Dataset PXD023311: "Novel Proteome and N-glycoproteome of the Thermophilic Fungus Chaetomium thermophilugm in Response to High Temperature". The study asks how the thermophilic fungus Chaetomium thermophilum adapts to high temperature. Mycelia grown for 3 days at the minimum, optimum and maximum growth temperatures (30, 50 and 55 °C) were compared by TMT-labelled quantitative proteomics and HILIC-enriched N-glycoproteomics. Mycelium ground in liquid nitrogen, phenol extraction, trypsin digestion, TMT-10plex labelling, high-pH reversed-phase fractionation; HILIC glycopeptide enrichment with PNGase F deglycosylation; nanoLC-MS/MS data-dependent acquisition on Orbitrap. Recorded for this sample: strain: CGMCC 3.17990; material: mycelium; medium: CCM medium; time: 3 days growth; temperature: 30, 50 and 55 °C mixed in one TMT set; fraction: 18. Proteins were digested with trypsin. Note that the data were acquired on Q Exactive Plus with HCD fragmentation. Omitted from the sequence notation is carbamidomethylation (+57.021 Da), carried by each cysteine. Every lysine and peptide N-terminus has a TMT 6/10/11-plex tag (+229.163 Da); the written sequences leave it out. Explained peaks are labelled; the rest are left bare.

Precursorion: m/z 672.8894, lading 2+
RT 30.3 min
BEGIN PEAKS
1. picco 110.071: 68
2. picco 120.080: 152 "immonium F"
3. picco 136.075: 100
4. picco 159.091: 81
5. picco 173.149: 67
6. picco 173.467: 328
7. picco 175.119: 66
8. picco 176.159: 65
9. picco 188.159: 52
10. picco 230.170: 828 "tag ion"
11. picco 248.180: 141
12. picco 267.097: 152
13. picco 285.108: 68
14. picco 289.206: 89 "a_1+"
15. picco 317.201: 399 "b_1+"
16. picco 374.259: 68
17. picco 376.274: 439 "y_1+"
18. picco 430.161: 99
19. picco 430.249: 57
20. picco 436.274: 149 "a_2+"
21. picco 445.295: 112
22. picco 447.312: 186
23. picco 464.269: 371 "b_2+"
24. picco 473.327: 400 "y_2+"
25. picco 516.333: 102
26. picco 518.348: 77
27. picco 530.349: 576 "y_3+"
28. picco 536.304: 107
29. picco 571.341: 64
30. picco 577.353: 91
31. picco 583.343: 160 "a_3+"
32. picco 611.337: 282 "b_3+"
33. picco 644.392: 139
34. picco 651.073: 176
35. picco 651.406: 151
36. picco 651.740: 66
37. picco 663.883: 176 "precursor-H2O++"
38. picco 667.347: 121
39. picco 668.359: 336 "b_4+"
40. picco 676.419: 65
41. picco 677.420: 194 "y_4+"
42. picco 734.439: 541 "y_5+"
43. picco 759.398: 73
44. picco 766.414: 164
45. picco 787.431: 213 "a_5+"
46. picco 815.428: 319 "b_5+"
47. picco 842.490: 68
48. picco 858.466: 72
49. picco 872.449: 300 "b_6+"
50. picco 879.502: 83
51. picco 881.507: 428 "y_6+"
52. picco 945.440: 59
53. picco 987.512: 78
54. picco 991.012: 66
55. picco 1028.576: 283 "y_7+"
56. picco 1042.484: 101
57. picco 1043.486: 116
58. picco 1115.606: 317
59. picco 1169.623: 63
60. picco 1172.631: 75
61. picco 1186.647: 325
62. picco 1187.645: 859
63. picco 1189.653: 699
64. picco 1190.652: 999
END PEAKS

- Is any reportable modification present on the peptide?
  No.

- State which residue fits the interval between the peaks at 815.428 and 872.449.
  The separation is 57.021, consistent with glycine (G) at residue mass 57.021.

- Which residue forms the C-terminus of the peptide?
  Lysine, K.

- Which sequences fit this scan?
  SFFGFGPK (prob. 0.99)

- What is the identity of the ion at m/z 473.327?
  Peak m/z 473.327 -> y_2+: the last 2 residues (PK), charge 1+.

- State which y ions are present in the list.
  y1, y2, y3, y4, y5, y6 and y7.

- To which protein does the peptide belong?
  GTPase-activating protein (GAP)-like protein (CTHT_0073150, G0SHS0, Chaetomium thermophilum), residues 1082 to 1089.